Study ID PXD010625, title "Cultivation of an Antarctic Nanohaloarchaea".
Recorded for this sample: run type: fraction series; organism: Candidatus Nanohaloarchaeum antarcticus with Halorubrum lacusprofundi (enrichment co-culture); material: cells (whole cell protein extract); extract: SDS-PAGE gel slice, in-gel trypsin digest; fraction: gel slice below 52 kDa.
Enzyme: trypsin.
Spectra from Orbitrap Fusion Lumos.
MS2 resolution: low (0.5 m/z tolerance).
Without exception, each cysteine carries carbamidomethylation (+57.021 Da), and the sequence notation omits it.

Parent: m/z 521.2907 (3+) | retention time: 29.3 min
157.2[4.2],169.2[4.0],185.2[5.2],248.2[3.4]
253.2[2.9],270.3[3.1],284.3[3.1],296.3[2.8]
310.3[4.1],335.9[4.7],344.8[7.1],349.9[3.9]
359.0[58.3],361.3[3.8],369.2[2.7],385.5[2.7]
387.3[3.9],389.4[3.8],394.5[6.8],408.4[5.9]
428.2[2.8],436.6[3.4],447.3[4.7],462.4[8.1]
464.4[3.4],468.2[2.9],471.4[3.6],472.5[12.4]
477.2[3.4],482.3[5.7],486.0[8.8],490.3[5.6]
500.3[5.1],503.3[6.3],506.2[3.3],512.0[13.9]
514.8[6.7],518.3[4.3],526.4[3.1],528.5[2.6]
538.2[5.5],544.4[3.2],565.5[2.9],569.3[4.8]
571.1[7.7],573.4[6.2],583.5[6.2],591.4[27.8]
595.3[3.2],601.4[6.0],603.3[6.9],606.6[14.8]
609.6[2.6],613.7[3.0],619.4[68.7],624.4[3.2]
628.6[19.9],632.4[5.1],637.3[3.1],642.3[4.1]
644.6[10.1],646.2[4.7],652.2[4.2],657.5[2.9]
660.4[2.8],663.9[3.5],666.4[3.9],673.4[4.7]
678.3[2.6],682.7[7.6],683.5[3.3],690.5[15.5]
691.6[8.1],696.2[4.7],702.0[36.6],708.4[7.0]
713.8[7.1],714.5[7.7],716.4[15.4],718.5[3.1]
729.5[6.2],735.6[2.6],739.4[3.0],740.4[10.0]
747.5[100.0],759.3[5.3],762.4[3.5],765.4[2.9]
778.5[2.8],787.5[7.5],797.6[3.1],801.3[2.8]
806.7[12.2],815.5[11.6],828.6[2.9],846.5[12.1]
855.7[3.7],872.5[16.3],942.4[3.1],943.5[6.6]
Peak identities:
m/z 248.2: y2
m/z 361.3: y3
m/z 462.4: y4
m/z 591.4: y5
m/z 690.5: y6
m/z 747.5: y7
m/z 846.5: y8
m/z 472.5: y9²⁺
m/z 270.3: b2
m/z 490.3: b4
m/z 619.4: b5
m/z 716.4: b6
m/z 359.0: b6²⁺
m/z 815.5: b7
m/z 872.5: b8
m/z 691.6: y6 iso1
ID: LRYGEPVGVETLTK, 99%
PTMs: none | Chemical formula: C70H116N18O22 | Error: -0.6 ppm | Intensity explained: 45% | Bond coverage: 10 of 13 | Observed mass: 1560.850 Da | Order not shown by the fragments: L1-R2, Y3-G4, T13-K14